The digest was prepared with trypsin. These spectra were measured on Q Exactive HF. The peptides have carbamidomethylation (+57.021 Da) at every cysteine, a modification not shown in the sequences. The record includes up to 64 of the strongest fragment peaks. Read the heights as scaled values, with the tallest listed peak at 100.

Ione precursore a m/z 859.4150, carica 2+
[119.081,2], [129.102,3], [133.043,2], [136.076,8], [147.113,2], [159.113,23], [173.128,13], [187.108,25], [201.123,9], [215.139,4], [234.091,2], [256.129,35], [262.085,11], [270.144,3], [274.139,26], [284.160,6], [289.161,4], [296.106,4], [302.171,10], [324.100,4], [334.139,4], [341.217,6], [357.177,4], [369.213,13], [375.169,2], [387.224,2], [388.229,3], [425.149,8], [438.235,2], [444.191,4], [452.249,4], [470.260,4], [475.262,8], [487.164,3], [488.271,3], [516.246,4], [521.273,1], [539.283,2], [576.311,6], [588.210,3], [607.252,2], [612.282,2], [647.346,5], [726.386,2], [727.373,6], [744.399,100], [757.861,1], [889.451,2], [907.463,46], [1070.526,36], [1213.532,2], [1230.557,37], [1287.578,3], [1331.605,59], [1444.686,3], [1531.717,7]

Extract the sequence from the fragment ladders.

The precursor has m/z 859.4150 and charge 2+, which gives a neutral mass of 1716.815 Da.

y ladder (C-terminus first), start = water + proton (19.018):
y2 289.161: +270.143 = a gap that could be N + R
y3 388.229: +99.068 = V
y4 475.262: +87.033 = S
y5 576.311: +101.049 = T
y6 647.346: +71.035 = A
y7 744.399: +97.053 = P
y8 907.463: +163.064 = Y
y9 1070.526: +163.063 = Y
y10 1230.557: +160.031 = C(+57.02)
y11 1331.605: +101.048 = T
y12 1444.686: +113.081 = L/I
y13 1531.717: +87.031 = S
MH+ - last y ion: 186.11 = a gap that could be S + V

b series read N-terminus first; origin at a proton (1.007):
b2 187.108: +186.101 = a gap that could be S + V
b3 274.139: +87.031 = S
b4 387.224: +113.085 = L/I
b5 488.271: +101.047 = T

Putting the steps together: {186.101}SLTCYYPATSV{270.143}. This is not a full sequence. L is written for L/I.

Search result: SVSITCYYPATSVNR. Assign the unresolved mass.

Gap 186.101 -> SV (186.100)
Gap 270.143 -> NR (270.144)
The whole peptide comes to 1716.814 Da, against 1716.815 measured.

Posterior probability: 99%
Fragment matches:
imm C(cam): 133.043
imm Y: 136.076
a2: 159.113
internal-SI-CO: 173.128
b2: 187.108
internal-SI: 201.123
internal-IT: 215.139
internal-TC-CO: 234.091
b3-H2O: 256.129
internal-TC: 262.085
internal-PAT: 270.144
b3: 274.139
internal-SIT-H2O: 284.160
y2: 289.161
internal-CY-CO: 296.106
internal-SIT: 302.171
internal-CY: 324.100
internal-PATS: 357.177
b4-H2O: 369.213
internal-ITC: 375.169
b4: 387.224
y3: 388.229
internal-TCY: 425.149
b5-H2O: 470.260
y4: 475.262
internal-CYY: 487.164
b5: 488.271
y5: 576.311
internal-TCYY: 588.210
y6: 647.346
y7-H2O: 726.386
y7-NH3: 727.373
y7: 744.399
y8-H2O: 889.451
y8: 907.463
y9: 1070.526
y10-NH3: 1213.532
y10: 1230.557
y11: 1331.605
y12: 1444.686
y13: 1531.717